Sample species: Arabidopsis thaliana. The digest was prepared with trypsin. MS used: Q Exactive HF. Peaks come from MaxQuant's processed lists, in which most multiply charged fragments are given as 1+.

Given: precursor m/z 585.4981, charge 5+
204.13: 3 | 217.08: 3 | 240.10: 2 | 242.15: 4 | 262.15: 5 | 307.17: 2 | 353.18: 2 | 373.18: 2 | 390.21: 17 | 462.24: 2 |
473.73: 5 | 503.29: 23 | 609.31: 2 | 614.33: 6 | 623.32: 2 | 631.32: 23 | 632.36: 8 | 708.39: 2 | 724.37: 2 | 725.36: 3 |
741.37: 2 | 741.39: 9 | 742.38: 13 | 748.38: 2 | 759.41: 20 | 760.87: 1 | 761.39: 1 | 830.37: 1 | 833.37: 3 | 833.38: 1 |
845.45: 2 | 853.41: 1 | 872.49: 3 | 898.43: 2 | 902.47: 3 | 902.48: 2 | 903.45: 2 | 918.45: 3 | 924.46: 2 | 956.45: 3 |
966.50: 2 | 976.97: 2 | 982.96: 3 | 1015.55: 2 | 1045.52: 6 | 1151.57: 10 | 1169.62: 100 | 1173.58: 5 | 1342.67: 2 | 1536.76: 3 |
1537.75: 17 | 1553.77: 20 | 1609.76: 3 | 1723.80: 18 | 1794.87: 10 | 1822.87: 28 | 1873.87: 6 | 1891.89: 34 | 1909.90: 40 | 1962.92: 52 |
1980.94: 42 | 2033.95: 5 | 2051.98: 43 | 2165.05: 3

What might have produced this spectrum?
SATNHHGQIVQGNHQGGVSAALQQIQSR (99%)

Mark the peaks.
  242.15 int. QI
  262.15 y2
  307.17 y5-H2O++
  373.18 y3-NH3
  390.21 y3
  473.73 b9++
  503.29 y4
  614.33 y5-NH3
  742.38 y6-NH3
  759.41 y6
  833.37 b8
  872.49 y7
  1045.52 b10
  1173.58 b11
  1609.76 b15
  1723.80 b17
  1794.87 a18
  1822.87 b18
  1891.89 b19-H2O
  1909.90 b19
  1962.92 b20-H2O
  1980.94 b20
  2033.95 b21-H2O
  2051.98 b21
  2165.05 b22

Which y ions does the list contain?
y2, y3, y4, y6 and y7.

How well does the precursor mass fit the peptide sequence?
The calculated m/z equals 585.4984; accordingly, the error equals -0.5 ppm.

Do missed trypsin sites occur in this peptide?
Zero missed sites.